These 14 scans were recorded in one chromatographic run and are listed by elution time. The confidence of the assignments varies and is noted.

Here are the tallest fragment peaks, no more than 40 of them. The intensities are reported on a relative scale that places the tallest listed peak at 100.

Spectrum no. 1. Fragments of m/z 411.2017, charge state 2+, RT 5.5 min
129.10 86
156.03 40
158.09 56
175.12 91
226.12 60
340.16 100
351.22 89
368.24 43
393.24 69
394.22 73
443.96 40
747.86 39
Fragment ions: 175.12 = y1 +R | 158.09 = y1-NH3
Plausible peptides:
  KGMTGDGR | 0.25
Measured neutral mass: 820.389 Da

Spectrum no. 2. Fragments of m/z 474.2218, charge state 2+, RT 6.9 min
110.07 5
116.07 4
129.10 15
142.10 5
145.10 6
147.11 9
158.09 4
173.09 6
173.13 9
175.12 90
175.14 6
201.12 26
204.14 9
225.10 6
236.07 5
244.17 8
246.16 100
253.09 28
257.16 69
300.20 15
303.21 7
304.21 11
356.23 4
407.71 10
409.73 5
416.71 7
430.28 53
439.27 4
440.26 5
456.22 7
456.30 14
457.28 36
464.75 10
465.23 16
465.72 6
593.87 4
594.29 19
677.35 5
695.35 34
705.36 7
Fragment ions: 175.12 = y1 +R | 594.29 = y4 +YQQ | 695.35 = y5 +T | 416.71 = y6++ +H | 253.09 = b2 +DH | 158.09 = y1-NH3 | 407.71 = y6-H2O++ | 225.10 = a2 | 110.07 = imm H
Plausible peptides:
  DHTYQQR | 0.80
Measured neutral mass: 946.429 Da

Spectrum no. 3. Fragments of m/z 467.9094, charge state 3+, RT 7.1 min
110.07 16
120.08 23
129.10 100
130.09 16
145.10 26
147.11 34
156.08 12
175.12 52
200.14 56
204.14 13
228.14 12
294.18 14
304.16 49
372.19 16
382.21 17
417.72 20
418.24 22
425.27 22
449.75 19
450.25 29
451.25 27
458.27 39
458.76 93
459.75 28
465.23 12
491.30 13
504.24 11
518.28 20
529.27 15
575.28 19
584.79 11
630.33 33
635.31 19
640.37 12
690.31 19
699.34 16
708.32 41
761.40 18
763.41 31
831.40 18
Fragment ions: 175.12 = y1 +R | 304.16 = y2 +E | 504.24 = y4 +EA | 575.28 = y5 +A | 699.34 = b6 | 465.23 = y8-H2O++
Plausible peptides:
  RLANEDKAEAER | 0.90
Explained intensity: 15% | Taxon: Nitratidesulfovibrio vulgaris | Measured neutral mass: 1400.706 Da | Stretches of unproven order: R1-D6, E9-A10

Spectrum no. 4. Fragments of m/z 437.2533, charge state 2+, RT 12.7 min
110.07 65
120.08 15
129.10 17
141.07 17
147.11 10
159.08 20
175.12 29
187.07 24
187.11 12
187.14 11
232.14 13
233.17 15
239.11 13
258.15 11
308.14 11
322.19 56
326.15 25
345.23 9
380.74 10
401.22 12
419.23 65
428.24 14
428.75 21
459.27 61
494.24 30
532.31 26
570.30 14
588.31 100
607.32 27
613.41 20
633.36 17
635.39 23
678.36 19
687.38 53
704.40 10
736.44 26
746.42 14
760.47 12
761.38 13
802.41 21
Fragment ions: 175.12 = y1 +R | 635.39 = y5 | 736.44 = y6 +T | 239.11 = b2 +HT | 110.07 = imm H
Plausible peptides:
  HTYLIAR | 0.35
Measured neutral mass: 872.492 Da
Probably mixed in: ADVENLGR, 2+, precursor 437.23. Ions: 187.07 = b2 | 232.14 = y2 | 345.23 = y3 | 459.27 = y4 | 588.31 = y5 | 687.38 = y6 | 802.41 = y7

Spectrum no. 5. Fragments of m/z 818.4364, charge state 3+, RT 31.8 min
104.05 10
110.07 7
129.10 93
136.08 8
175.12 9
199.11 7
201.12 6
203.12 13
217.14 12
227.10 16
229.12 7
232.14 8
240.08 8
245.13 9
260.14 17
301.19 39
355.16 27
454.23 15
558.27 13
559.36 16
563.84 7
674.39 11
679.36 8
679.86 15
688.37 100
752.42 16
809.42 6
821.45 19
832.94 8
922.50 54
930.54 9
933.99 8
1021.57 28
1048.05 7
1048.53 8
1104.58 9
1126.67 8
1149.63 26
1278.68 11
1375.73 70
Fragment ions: nothing assigned
Plausible peptides: no peptide assigned
Measured neutral mass: 2452.287 Da
Part of the spectrum fits: MKPEQVTFDTLLGR, 2+, precursor 817.94. Ions: 175.12 = y1 | 232.14 = y2 | 260.14 = b2 | 559.36 = y5 | 821.45 = y7 | 922.50 = y8 | 1021.57 = y9 | 1149.63 = y10 | 1278.68 = y11 | 1375.73 = y12

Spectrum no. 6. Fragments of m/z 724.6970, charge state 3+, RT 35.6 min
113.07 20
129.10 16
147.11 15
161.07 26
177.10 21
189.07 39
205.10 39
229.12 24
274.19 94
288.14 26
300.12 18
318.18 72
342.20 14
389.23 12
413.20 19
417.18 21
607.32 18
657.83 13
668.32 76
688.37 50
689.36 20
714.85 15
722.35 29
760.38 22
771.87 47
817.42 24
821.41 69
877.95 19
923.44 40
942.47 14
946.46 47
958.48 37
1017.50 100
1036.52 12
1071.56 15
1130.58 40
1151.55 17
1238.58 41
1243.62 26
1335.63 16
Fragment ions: nothing assigned
Plausible peptides: no reliable match
Measured neutral mass: 2171.069 Da
Part of the spectrum fits: GFLLAEEPEMAIK, 2+, precursor 724.39. Ions: 147.11 = y1 | 205.10 = b2 | 318.18 = b3 | 688.37 = y6 | 817.42 = y7 | 946.46 = y8 | 1017.50 = y9 | 1130.58 = y10

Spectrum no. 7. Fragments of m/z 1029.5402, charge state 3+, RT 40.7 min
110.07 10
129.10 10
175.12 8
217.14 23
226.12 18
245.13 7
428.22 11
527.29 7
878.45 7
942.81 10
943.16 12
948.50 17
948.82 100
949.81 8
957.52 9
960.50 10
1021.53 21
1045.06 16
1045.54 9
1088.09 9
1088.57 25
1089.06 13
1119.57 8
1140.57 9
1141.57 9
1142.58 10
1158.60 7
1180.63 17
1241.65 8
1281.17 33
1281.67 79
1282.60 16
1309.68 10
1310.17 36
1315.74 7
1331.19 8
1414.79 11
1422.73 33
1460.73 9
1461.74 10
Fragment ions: nothing assigned
Plausible peptides: unassigned
Measured neutral mass: 3085.599 Da

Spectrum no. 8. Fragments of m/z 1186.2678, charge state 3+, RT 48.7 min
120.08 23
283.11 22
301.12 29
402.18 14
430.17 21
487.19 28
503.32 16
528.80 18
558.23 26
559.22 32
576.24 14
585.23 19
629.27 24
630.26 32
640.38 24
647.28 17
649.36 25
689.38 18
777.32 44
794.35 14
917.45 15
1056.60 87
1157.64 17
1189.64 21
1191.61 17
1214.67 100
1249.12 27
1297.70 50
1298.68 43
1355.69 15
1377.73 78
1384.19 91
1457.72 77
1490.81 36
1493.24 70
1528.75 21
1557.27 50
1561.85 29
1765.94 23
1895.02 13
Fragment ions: nothing assigned
Plausible peptides: none found
Measured neutral mass: 3555.782 Da

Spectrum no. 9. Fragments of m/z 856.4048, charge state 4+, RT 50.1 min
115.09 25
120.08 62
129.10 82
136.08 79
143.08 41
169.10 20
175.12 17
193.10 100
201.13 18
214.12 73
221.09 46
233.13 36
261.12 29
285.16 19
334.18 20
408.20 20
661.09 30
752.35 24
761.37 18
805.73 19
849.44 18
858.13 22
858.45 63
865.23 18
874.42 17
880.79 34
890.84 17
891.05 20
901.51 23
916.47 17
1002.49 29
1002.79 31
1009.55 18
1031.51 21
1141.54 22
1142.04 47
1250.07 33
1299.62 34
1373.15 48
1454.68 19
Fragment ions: nothing assigned
Plausible peptides: unknown
Measured neutral mass: 3421.590 Da

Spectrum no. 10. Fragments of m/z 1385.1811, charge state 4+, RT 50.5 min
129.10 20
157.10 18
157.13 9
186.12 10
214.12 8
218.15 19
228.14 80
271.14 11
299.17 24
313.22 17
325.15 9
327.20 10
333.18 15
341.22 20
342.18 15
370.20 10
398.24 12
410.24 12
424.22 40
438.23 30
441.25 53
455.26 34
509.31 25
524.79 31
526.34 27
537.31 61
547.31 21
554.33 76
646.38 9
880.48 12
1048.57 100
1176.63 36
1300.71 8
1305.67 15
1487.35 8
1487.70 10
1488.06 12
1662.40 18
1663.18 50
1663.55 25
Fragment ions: nothing assigned
Plausible peptides: no reliable match
Measured neutral mass: 5536.695 Da

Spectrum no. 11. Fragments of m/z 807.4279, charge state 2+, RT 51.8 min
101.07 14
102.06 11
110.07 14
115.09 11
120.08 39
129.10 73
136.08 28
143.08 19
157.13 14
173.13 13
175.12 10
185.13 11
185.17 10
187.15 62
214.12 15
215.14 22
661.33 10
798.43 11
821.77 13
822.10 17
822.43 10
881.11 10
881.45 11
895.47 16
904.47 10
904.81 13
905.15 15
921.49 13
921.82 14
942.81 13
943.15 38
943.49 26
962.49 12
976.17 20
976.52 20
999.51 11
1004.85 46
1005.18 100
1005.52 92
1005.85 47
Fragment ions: nothing assigned
Plausible peptides: unidentified
Measured neutral mass: 1612.841 Da

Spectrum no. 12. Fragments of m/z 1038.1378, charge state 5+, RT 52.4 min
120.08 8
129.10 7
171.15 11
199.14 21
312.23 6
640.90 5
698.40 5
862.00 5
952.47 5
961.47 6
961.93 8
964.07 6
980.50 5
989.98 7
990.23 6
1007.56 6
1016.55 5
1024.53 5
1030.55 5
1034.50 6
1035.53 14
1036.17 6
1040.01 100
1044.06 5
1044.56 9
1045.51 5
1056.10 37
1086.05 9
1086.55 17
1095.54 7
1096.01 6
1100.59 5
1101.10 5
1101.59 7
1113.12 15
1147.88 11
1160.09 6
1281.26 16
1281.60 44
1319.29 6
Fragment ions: nothing assigned
Plausible peptides: none found
Measured neutral mass: 5185.653 Da

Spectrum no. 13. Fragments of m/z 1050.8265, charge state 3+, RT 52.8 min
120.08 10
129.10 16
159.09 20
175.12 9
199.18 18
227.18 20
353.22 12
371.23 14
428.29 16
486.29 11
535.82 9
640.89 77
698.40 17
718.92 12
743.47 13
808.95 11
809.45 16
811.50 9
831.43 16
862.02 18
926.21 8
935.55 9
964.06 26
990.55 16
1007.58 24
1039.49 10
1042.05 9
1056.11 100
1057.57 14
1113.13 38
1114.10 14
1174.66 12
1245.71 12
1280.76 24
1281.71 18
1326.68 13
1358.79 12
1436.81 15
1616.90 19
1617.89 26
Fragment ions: nothing assigned
Plausible peptides: unassigned
Measured neutral mass: 3149.458 Da

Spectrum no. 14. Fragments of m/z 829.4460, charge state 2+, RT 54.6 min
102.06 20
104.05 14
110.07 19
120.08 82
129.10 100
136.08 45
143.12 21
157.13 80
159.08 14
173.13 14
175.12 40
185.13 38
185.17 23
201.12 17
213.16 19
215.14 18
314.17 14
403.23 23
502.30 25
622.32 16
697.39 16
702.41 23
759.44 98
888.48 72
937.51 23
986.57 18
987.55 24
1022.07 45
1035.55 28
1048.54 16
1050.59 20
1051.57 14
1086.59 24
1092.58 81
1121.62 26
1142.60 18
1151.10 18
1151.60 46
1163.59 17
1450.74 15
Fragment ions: nothing assigned
Plausible peptides: unidentified
Measured neutral mass: 1656.877 Da
Part of the spectrum fits: AIEEPLRQIASNAGFEGSIVVER, 3+, precursor 829.11. Ions: 175.12 = y1 | 185.13 = b2 | 314.17 = b3 | 403.23 = y3 | 702.41 = y6 | 759.44 = y7 | 888.48 = y8 | 937.51 = b8 | 1035.55 = y9 | 1050.59 = b9

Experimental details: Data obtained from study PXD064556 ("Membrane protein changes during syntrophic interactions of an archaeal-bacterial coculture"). Species in the dataset: Nitratidesulfovibrio vulgaris str. Hildenborough and Methanococcus maripaludis S2. Sample details: material: whole cells; medium: CCMA medium, anaerobic, 37 °C; time: stationary phase. Cleavage enzyme: trypsin. Recorded with HCD fragmentation (instrument: Orbitrap Exploris 480).